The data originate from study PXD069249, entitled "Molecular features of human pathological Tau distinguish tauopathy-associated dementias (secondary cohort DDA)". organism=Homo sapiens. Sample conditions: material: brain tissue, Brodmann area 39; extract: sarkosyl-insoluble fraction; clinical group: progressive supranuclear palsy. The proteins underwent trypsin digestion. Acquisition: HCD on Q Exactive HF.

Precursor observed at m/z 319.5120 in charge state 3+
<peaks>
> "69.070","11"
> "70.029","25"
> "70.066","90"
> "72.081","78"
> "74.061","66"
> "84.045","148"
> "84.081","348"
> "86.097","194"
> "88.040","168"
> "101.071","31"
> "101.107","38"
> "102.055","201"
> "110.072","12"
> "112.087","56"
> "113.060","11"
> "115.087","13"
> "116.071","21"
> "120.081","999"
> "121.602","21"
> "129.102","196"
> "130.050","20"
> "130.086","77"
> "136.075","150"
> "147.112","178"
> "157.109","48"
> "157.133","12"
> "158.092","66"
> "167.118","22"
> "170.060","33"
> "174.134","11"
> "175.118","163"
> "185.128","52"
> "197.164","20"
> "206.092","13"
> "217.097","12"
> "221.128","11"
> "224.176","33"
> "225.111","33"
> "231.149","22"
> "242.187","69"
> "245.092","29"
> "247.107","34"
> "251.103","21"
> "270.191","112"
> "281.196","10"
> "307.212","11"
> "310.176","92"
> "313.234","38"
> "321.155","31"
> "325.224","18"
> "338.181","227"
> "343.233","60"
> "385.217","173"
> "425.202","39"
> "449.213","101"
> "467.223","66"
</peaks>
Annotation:
ion	m/z
F immonium	120.081
K-NH3 immonium	84.081
y2	338.181
E immonium	102.055
L/I immonium	86.097
y1	175.118
Y immonium	136.075
E-H2O immonium	84.045
y3-H2O	449.213
b5++	310.176
b2	242.187
T immonium	74.061
y3	467.223
y1-NH3	158.092
b3	343.233
R-NH3 immonium	112.087
y1-H2O	157.109
a1	101.107
y3-H2O++	225.111
b2-H2O	224.176
y2-NH3	321.155
b3-H2O	325.224
Proposed sequence: KLTFEYR
ID confidence: 99%
Modified residues: none; Monoisotopic mass: 955.5127 Da; Precursor error: +1.5 ppm; Explained intensity: 66%; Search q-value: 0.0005; Protein's organism: Homo sapiens; Order taken from the database: K1-L2